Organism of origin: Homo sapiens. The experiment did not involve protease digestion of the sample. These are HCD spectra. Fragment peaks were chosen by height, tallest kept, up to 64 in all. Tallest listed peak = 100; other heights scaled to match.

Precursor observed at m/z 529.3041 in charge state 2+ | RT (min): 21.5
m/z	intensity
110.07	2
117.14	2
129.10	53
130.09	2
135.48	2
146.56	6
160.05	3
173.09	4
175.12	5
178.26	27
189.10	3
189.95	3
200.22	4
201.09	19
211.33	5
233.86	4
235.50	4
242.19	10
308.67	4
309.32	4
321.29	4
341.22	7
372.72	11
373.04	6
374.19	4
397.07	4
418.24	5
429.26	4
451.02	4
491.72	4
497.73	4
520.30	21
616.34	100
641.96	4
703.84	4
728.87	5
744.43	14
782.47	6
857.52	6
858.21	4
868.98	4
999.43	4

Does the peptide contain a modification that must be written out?
Modifications to report: none.

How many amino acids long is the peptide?
10 residues.

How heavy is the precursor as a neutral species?
Multiplying (m/z − 1.00728) by 2 gives a neutral mass of 1056.594 Da.

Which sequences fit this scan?
#1 EALKPTAATR 99%

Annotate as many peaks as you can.
a2 (173.09); y1 (175.12); b2 (201.09); internal LK (242.19); y6 2+ (308.67); y7 2+ (372.72); y4 (418.24); prec-H2O 2+ (520.30); y6 (616.34); y7 (744.43); y8 (857.52)